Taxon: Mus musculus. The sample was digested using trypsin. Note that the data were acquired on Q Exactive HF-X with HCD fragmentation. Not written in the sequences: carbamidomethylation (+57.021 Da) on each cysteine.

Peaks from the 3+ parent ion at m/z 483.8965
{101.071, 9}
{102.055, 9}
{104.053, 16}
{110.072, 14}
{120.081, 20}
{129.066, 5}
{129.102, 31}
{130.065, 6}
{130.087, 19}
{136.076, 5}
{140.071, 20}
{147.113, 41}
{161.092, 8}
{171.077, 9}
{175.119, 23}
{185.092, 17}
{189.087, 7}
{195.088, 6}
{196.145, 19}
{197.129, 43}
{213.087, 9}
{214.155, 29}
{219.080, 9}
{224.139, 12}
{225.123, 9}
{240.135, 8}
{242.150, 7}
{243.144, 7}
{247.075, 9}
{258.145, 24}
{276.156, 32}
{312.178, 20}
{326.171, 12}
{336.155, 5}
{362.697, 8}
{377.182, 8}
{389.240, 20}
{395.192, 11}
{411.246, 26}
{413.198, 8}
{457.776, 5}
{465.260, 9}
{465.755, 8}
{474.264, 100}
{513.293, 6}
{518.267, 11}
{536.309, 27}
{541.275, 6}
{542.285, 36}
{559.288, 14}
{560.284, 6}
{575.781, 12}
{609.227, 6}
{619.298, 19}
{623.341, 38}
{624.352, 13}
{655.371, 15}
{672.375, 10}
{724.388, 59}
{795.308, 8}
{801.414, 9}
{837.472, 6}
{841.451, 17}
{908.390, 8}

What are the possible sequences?
(-17.03)-QTSDGHWLMVHR [confident, 99%]

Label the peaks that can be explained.
101.071: immonium Q, 104.053: immonium M, 110.072: immonium H, 175.119: y1, 185.092: a2, 213.087: b2, 312.178: y2, 411.246: y3, 518.267: y8(2+), 542.285: y4, 575.781: y9(2+), 609.227: b6, 619.298: y10(2+), 655.371: y5, 795.308: b7, 841.451: y6, 908.390: b8